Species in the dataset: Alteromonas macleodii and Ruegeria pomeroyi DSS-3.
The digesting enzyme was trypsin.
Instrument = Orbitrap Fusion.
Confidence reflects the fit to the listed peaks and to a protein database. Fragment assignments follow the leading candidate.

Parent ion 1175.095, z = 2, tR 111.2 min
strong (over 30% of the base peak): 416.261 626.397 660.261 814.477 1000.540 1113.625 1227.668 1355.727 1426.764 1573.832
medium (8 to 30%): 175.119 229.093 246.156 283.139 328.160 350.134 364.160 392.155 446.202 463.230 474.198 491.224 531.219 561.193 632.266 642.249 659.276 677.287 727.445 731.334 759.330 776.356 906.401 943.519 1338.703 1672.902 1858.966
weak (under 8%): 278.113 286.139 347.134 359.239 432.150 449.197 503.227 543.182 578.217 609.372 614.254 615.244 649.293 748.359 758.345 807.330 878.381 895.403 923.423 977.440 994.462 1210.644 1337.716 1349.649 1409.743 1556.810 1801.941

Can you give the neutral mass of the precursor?
M = (m/z − 1.00728) × 2 = 2348.175 Da.

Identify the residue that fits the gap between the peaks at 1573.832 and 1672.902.
The spacing comes out at 99.070. That corresponds to valine (V), residue mass 99.068.

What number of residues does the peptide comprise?
The peptide has 23 residues.

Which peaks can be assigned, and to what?
- 175.119: y1
- 229.093: int GGN
- 246.156: y2
- 278.113: int NY
- 286.139: int GEV
- 328.160: b4
- 350.134: int YGE
- 359.239: y3
- 392.155: int GGNY
- 416.261: y4
- 463.230: a5
- 474.198: b5-NH3
- 491.224: b5
- 531.219: b6-NH3
- 609.372: y6-NH3
- 626.397: y6
- 649.293: a7
- 659.276: b7-H2O
- 660.261: b7-NH3
- 677.287: b7
- 727.445: y7
- 748.359: a8
- 758.345: b8-H2O
- 759.330: b8-NH3
- 776.356: b8
- 814.477: y8
- 906.401: b9-NH3
- 923.423: b9
- 943.519: y9
- 977.440: b10-NH3
- 994.462: b10
- 1000.540: y10
- 1113.625: y11
- 1210.644: y12-NH3
- 1227.668: y12
- 1337.716: y13-H2O
- 1338.703: y13-NH3
- 1349.649: b13
- 1355.727: y13
- 1409.743: y14-NH3
- 1426.764: y14
- 1556.810: y15-NH3
- 1573.832: y15
- 1672.902: y16
- 1801.941: y17
- 1858.966: y18

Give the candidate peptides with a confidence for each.
VGGNYGEVFAQNIGESTPIGLAR (confidence 0.99)

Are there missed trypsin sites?
There are none.

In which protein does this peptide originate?
Glutamate/glutamine/aspartate/asparagine ABC transporter, periplasmic substrate-binding protein (SPO0519, Q5LW24, Ruegeria pomeroyi), residues 340 to 362.

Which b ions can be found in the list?
b4, b5, b7, b8, b9, b10 and b13.

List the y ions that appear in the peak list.
y1, y2, y3, y4, y6, y7, y8, y9, y10, y11, y12, y13, y14, y15, y16, y17 and y18.